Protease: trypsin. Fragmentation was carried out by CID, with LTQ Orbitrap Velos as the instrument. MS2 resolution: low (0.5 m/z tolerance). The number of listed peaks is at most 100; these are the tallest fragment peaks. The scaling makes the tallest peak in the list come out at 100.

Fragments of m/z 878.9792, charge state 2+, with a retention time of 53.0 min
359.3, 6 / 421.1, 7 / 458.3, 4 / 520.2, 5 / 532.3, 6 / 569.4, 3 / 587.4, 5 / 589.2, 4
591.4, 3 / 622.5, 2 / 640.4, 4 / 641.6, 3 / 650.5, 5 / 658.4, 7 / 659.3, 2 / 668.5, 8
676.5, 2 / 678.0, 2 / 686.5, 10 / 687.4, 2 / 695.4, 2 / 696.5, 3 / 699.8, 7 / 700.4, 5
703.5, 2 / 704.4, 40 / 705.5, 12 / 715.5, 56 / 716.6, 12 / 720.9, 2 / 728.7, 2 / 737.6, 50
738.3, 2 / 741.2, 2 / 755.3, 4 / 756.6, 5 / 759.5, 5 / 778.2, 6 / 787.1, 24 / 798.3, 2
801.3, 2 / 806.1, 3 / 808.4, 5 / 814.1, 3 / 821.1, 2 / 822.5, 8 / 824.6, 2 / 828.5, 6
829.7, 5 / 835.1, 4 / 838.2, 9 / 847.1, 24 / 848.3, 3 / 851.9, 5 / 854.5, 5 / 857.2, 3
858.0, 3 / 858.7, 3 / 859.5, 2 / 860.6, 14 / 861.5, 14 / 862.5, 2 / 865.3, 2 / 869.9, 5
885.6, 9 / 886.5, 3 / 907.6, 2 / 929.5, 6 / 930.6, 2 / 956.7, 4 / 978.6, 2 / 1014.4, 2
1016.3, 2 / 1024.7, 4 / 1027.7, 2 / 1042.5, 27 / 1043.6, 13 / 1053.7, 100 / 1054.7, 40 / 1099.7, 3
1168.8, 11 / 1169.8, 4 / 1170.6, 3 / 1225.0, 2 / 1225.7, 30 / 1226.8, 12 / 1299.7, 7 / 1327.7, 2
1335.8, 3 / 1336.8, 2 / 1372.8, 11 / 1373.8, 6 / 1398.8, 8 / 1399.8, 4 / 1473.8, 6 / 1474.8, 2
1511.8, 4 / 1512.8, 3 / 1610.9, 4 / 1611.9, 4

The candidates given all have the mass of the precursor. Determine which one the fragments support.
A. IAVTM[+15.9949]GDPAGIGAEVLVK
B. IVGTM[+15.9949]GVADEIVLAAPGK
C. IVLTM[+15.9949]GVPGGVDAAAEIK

The answer is A, IAVTM[+15.9949]GDPAGIGAEVLVK. b and y ions that find a matching peak: 29 for A, 4 for B and 6 for C.

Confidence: 0.99
Interpreted peaks: y3 (359.3) | y4 (458.3) | b5 (532.3) | y5-H2O (569.4) | y5 (587.4) | y6-H2O (640.4) | y6 (658.4) | y6 M+1 (659.3) | b7-H2O (686.5) | b7-H2O M+1 (687.4) | b7 (704.4) | b7 M+1 (705.5) | y7 (715.5) | y7 M+1 (716.6) | y15(2+) (737.6) | y16(2+) (787.1) | y17(2+) (822.5) | y8 (828.5) | b9-H2O (854.5) | y9 (885.6) | y9 M+1 (886.5) | b10 (929.5) | b10 M+1 (930.6) | y10 (956.7) | b11 (1042.5) | b11 M+1 (1043.6) | y11 (1053.7) | y11 M+1 (1054.7) | b12 (1099.7) | y12 (1168.8) | y12 M+1 (1169.8) | y13 (1225.7) | y13 M+1 (1226.8) | b14 (1299.7) | y14 (1372.8) | y14 M+1 (1373.8) | b15 (1398.8) | b15 M+1 (1399.8) | y15 (1473.8) | y15 M+1 (1474.8) | b16 (1511.8) | b16 M+1 (1512.8) | b17 (1610.9) | b17 M+1 (1611.9)